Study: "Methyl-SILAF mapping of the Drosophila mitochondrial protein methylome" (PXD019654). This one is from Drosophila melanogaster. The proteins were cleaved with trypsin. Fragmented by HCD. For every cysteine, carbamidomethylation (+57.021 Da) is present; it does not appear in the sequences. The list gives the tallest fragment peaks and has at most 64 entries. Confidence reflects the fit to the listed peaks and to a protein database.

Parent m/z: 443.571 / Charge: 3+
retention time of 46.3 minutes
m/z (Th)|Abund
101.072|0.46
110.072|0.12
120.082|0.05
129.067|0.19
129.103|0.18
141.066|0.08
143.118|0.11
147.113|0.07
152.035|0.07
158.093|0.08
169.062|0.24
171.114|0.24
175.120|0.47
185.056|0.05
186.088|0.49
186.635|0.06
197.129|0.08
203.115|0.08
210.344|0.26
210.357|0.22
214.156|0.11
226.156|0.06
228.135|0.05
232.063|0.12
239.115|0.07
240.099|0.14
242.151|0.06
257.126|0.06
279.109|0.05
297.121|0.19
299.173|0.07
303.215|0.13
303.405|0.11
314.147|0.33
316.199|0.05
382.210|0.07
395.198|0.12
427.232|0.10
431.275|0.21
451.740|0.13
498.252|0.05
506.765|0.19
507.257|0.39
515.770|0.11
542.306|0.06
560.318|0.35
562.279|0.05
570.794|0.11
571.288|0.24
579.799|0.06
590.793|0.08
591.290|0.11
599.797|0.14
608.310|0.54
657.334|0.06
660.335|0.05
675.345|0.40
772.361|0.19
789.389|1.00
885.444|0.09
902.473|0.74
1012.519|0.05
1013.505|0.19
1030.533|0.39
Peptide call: IGQQLNDEQKR
Confidence: confident, 99%
Close rivals: none found
PTMs: none
Molecular formula: C54H93N19O20
Backbone bonds with an ion: 10 of 10
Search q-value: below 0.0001
Source protein: Leucine-rich PPR motif-containing protein, mitochondrial (bsf, Q9VJ86)
Peak assignments: immonium Q at 101.072 | a2 at 143.118 | y1-NH3 at 158.093 | b2 at 171.114 | y1 at 175.120 | internal GQ at 186.088 | internal QL-CO at 214.156 | internal LN at 228.135 | internal QL at 242.151 | internal QQ at 257.126 | b3 at 299.173 | y2 at 303.215 | internal GQQ at 314.147 | y6++ at 395.198 | b4 at 427.232 | y3 at 431.275 | y7++ at 451.740 | y8-H2O++ at 506.765 | y8-NH3++ at 507.257 | y8++ at 515.770 | y4-H2O at 542.306 | y4 at 560.318 | y9-H2O++ at 570.794 | y9-NH3++ at 571.288 | y9++ at 579.799 | y10-NH3++ at 599.797 | y10++ at 608.310 | y5-H2O at 657.334 | y5 at 675.345 | y6-NH3 at 772.361 | y6 at 789.389 | y7-NH3 at 885.444 | y7 at 902.473 | y8-H2O at 1012.519 | y8-NH3 at 1013.505 | y8 at 1030.533